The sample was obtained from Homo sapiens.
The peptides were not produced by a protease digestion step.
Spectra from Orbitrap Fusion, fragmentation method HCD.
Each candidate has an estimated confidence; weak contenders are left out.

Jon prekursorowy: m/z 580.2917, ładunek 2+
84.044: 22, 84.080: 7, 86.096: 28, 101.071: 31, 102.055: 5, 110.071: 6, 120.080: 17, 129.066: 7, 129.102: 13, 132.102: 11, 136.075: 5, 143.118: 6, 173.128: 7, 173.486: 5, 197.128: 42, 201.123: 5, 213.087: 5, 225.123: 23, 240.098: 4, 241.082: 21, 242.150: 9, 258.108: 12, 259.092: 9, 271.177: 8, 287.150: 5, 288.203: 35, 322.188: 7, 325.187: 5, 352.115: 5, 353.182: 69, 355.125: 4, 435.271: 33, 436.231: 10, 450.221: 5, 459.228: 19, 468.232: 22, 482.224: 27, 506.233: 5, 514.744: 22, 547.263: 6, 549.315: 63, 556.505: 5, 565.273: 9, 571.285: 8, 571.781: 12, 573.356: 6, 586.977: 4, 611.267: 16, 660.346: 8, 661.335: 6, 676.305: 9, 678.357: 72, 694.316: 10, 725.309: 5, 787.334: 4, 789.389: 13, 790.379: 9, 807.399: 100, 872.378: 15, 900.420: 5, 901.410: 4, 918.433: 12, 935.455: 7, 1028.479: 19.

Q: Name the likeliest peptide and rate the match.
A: (pyro)-QLQEENFRL
Confidence: confident, 99%
Other possibilities: none

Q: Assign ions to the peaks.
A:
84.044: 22 a1+, 84.080: 7 unassigned, 86.096: 28 imm. L/I, 101.071: 31 imm. Q, 102.055: 5 imm. E, 110.071: 6 unassigned, 120.080: 17 imm. F, 129.066: 7 unassigned, 129.102: 13 unassigned, 132.102: 11 y1+, 136.075: 5 unassigned, 143.118: 6 unassigned, 173.128: 7 unassigned, 173.486: 5 unassigned, 197.128: 42 a2+, 201.123: 5 unassigned, 213.087: 5 unassigned, 225.123: 23 b2+, 240.098: 4 int(QE-H2O), 241.082: 21 int(EE-H2O), 242.150: 9 int(LQ), 258.108: 12 int(QE), 259.092: 9 int(EE), 271.177: 8 y2-NH3+, 287.150: 5 unassigned, 288.203: 35 y2+, 322.188: 7 unassigned, 325.187: 5 a3+, 352.115: 5 unassigned, 353.182: 69 b3+, 355.125: 4 unassigned, 435.271: 33 y3+, 436.231: 10 unassigned, 450.221: 5 unassigned, 459.228: 19 y7-H2O++, 468.232: 22 y7++, 482.224: 27 b4+, 506.233: 5 b8-NH3++, 514.744: 22 b8++, 547.263: 6 int(ENFR), 549.315: 63 y4+, 556.505: 5 unassigned, 565.273: 9 unassigned, 571.285: 8 prec-H2O++, 571.781: 12 prec-NH3++, 573.356: 6 unassigned, 586.977: 4 unassigned, 611.267: 16 b5+, 660.346: 8 y5-H2O+, 661.335: 6 y5-NH3+, 676.305: 9 unassigned, 678.357: 72 y5+, 694.316: 10 unassigned, 725.309: 5 b6+, 787.334: 4 unassigned, 789.389: 13 y6-H2O+, 790.379: 9 y6-NH3+, 807.399: 100 y6+, 872.378: 15 b7+, 900.420: 5 unassigned, 901.410: 4 unassigned, 918.433: 12 y7-NH3+, 935.455: 7 y7+, 1028.479: 19 b8+.